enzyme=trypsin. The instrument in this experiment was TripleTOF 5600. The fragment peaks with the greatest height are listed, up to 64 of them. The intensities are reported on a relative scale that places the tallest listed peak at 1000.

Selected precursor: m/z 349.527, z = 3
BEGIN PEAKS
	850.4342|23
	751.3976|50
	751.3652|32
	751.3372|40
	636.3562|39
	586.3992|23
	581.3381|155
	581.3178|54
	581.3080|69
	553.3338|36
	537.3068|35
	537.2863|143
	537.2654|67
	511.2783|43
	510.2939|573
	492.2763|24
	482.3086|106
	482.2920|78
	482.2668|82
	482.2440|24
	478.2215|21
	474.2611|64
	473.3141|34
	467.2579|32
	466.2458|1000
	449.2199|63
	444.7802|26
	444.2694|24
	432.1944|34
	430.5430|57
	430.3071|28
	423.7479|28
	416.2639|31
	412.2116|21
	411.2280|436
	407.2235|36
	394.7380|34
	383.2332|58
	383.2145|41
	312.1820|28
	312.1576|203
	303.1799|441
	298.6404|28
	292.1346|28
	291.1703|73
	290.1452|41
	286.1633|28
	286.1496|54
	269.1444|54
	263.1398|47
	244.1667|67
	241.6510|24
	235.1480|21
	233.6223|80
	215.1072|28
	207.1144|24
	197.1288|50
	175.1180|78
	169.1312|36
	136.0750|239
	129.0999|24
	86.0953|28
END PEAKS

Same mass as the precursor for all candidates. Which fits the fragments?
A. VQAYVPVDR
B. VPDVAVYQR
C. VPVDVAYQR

Choice C (VPVDVAYQR). Matched b and y ions per candidate: 2 for A, 11 for B and 13 for C.

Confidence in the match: firm, 99%
Peaks accounted for:
mz,ion
175.12,y1
303.18,y2
466.25,y3
233.62,y3++
537.29,y4
269.14,y4++
636.36,y5
751.37,y6
850.43,y7
474.26,y8++
197.13,b2
411.23,b4
510.29,b5
581.34,b6
286.15,y2-NH3
449.22,y3-NH3
492.28,b5-H2O
169.13,a2
383.23,a4
553.33,a6
312.16,PVD internal
482.27,PVDVA internal
136.08,imm. Y